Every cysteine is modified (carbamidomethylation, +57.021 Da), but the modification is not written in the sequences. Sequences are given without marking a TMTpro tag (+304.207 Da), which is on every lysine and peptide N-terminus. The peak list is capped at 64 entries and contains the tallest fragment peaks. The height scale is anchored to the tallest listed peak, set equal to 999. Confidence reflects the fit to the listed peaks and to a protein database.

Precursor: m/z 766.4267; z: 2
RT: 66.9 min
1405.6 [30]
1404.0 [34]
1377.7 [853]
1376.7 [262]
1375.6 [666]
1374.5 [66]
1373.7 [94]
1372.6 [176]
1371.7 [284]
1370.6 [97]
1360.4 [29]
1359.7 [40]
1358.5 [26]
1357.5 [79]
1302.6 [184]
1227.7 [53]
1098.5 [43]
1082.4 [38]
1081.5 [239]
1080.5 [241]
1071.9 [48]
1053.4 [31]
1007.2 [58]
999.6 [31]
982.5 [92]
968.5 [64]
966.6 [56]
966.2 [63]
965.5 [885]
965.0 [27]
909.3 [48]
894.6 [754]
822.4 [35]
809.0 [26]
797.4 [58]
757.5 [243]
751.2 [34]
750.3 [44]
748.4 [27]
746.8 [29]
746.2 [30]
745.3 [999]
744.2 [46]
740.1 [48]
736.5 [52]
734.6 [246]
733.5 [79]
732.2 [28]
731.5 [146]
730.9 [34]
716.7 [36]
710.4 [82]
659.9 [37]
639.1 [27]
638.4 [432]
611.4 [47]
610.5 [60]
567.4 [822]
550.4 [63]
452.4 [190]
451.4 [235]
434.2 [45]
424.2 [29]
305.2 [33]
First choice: FDAPSCVK
Match probability: 99%
Molecular formula: C56[13C]14H112N12[15N]4O19S; Calculated mass: 1530.8361 Da; Mass error: +1.8 ppm; Share of listed intensity explained: 42%; Bonds covered: 7 of 7; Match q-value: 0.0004; Protein: Synaptophysin (Syp, Q62277); Protein positions: 82-89; Taxon: Mus musculus
Peaks accounted for:
* 451.4 = y1 +K
* 550.4 = y2 +V
* 710.4 = y3 +C
* 797.4 = y4 +S
* 894.6 = y5 +P
* 965.5 = y6 +A
* 1080.5 = y7 +D
* 452.4 = b1 +F
* 567.4 = b2 +D
* 638.4 = b3 +A
* 822.4 = b5 +PS
* 982.5 = b6 +C
* 610.5 = a3
* 757.5 = p-H2O^2+

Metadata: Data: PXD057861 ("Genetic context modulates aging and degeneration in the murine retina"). In terms of species, the sample is from Mus musculus. Sample conditions: material: retina; mixed conditions: nine mouse strains at 4, 12 and 18 months, both sexes, plus pooled carrier channel. Digested with trypsin. How were the spectra acquired? On Orbitrap Eclipse, using CID. Low-resolution MS/MS; allow 0.5 m/z on fragment masses.